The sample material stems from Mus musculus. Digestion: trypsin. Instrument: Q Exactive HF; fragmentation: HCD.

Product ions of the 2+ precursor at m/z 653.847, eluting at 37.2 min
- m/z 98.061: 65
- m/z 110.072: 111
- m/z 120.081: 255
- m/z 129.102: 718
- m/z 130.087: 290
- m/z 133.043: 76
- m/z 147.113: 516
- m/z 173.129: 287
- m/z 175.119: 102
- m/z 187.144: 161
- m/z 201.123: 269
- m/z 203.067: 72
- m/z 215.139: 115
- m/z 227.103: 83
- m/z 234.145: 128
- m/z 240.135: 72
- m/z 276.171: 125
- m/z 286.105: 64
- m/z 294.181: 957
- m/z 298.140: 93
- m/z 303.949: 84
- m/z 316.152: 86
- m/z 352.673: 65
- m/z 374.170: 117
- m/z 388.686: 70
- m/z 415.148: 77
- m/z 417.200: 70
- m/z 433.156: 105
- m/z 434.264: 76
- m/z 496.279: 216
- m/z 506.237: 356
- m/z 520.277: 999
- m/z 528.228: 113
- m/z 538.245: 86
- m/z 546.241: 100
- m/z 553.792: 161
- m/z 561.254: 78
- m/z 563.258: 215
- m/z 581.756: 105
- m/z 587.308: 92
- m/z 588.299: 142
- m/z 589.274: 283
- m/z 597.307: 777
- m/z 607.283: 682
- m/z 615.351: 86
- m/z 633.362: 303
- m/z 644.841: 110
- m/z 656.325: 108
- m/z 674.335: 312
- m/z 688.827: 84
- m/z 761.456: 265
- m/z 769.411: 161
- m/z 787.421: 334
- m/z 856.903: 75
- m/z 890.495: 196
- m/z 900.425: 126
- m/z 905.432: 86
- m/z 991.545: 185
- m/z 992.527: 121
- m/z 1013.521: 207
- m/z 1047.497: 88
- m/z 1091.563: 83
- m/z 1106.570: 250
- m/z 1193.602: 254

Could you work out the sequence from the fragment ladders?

Precursor neutral mass is 1305.679 Da (m/z 653.847, charge state 2+).

y-ion series, C-terminus onward, starting at 19.018 (water plus a proton):
y1 147.113: +128.095 = K
y2 294.181: +147.068 = F
y4 520.277: +226.096 = a gap that may be E + P (this step gives no order)
y5 633.362: +113.085 = L/I
y6 761.456: +128.094 = K
y7 890.495: +129.039 = E
y8 991.545: +101.050 = T
y9 1106.570: +115.025 = D
y10 1193.602: +87.032 = S
Intact peptide (MH+) less the final y ion: 113.08 = L/I

b fragments, read from the N-terminus, starting with one proton (1.007):
b2 201.123: +200.116 = a gap that may be L/I + S, or T + V (this step gives no order)
b3 316.152: +115.029 = D
b4 417.200: +101.048 = T
b5 546.241: +129.041 = E
b6 674.335: +128.094 = K
b7 787.421: +113.086 = L/I
b9 1013.521: +226.100 = a gap that may be E + P (this step gives no order)
Beyond the last b ion, up to the whole peptide (MH+, less water): 275.16 = a gap that may be F + K (this step gives no order)

Partial sequence: LSDTEKL[226.100]FK. Each L may be isoleucine.

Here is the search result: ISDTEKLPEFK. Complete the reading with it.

226.100 = PE (calculated 226.095)
Whole peptide: calculated 1305.682 Da, measured 1305.679.

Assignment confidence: confident
Assignments:
- y4, 520.277
- y2, 294.181
- y10 2+, 597.307
- y1-H2O, 129.102
- y1, 147.113
- b7, 787.421
- b6, 674.335
- y5, 633.362
- y1-NH3, 130.087
- a2, 173.129
- b2, 201.123
- y6, 761.456
- imm(F), 120.081
- y10, 1193.602
- y9, 1106.570
- y8 2+, 496.279
- b9, 1013.521
- y7, 890.495
- y8, 991.545
- b7-H2O, 769.411
- y9 2+, 553.792
- y10-H2O 2+, 588.299
- y2-H2O, 276.171
- int. PEF, 374.170
- b5-H2O, 528.228
- prec-H2O 2+, 644.841
- b6-H2O, 656.325
- int. SDTE, 433.156
- b5, 546.241
- b3-H2O, 298.140
- b3, 316.152
- y5-H2O, 615.351
- int. PE, 227.103
- int. SD, 203.067
- b4, 417.200